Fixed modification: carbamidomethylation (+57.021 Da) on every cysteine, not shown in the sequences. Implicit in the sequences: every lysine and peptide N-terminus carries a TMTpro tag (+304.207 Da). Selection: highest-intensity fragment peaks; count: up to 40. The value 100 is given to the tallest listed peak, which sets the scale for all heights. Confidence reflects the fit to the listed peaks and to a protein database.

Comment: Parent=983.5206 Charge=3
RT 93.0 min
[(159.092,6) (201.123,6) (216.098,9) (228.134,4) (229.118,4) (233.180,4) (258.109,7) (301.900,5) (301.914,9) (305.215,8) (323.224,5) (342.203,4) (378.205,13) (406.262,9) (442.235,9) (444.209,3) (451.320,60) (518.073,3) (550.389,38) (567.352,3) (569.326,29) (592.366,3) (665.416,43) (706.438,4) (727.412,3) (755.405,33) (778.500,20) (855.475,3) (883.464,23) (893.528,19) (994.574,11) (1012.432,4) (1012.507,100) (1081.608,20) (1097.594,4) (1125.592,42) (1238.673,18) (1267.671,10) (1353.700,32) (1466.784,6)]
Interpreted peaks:
451.320: y1 +K
550.389: y2 +V
665.416: y3 +D
778.500: y4 +I
893.528: y5 +D
994.574: y6 +T
1081.608: y7 +S
1267.671: y9 +GE
406.262: b1 +T
569.326: b2 +Y
755.405: b3 +W
883.464: b4 +Q
1012.507: b5 +E
1125.592: b6 +L
1238.673: b7 +I
1353.700: b8 +D
1466.784: b9 +L
727.412: a3
855.475: a4
1097.594: a6
201.123: internal ID-CO
216.098: internal NT
228.134: internal LN
229.118: internal ID
258.109: internal QE
342.203: internal LID
444.209: internal DLNT
159.092: immonium W
305.215: whole tag
ID: TYWQELIDLNTGESTDIDVK, high, 99%
Theoretical neutral mass: 2947.5312 Da | Precursor error: +3.0 ppm | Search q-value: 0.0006 | Stretches of unproven order: N10-T11, G12-E13

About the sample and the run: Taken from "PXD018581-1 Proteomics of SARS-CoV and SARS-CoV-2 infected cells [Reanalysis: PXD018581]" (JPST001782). Sample details: organism: Homo sapiens; strain: H1299; material: cells. The digest was prepared with trypsin. Acquired on Q Exactive HF-X.